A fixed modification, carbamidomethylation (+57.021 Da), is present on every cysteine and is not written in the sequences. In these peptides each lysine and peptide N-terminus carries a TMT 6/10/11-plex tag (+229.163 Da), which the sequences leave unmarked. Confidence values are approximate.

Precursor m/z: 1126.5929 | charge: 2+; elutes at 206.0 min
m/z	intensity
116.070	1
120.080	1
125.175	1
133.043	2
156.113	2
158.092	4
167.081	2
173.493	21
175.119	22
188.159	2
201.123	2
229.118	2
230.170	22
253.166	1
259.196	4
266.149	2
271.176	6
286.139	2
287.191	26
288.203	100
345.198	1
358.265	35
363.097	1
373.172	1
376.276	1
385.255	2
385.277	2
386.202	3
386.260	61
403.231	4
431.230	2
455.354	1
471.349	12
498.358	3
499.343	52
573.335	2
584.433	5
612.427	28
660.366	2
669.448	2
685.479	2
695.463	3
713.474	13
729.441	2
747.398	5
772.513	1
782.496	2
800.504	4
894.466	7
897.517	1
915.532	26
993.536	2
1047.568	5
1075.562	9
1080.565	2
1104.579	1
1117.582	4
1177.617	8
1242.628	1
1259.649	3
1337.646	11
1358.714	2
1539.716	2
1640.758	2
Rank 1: GVILTSDCPSVFSSGLDLR
Est. probability: 0.99
Modified residues: only the fixed ones | Formula: C95[13C]4H163N24[15N]O32S | Monoisotopic mass: 2251.1721 Da | Precursor error: -0.4 ppm | Bonds covered: 17 of 18 | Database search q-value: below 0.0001 | Neutral mass: 2251.171 Da
Identified fragments:
116.070	1	?
120.080	1	imm. F
125.175	1	?
133.043	2	imm. C(cam)
156.113	2	?
158.092	4	y1-NH3
167.081	2	?
173.493	21	?
175.119	22	y1
188.159	2	?
201.123	2	int. LD-CO
229.118	2	int. LD
230.170	22	cleaved tag
253.166	1	?
259.196	4	a1
266.149	2	?
271.176	6	y2-NH3
286.139	2	int. GLD
287.191	26	b1
288.203	100	y2
345.198	1	?
358.265	35	a2
363.097	1	int. SDC
373.172	1	int. SGLD
376.276	1	?
385.255	2	?
385.277	2	?
386.202	3	y3-NH3
386.260	61	b2
403.231	4	y3
431.230	2	int. PSVF
455.354	1	?
471.349	12	a3
498.358	3	?
499.343	52	b3
573.335	2	y5
584.433	5	a4
612.427	28	b4
660.366	2	y6
669.448	2	?
685.479	2	a5
695.463	3	b5-H2O
713.474	13	b5
729.441	2	?
747.398	5	y7
772.513	1	a6
782.496	2	b6-H2O
800.504	4	b6
894.466	7	y8
897.517	1	b7-H2O
915.532	26	b7
993.536	2	y9
1047.568	5	a8
1075.562	9	b8
1080.565	2	y10
1104.579	1	?
1117.582	4	precursor-H2O^2
1177.617	8	y11
1242.628	1	?
1259.649	3	b10
1337.646	11	y12
1358.714	2	b11
1539.716	2	y14
1640.758	2	y15

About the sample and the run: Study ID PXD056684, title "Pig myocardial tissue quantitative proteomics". Organism of origin: Sus scrofa domesticus. The sample: strain: Large White; material: myocardial tissue. The proteins underwent trypsin digestion. Instrument = Orbitrap Fusion; fragmentation = HCD.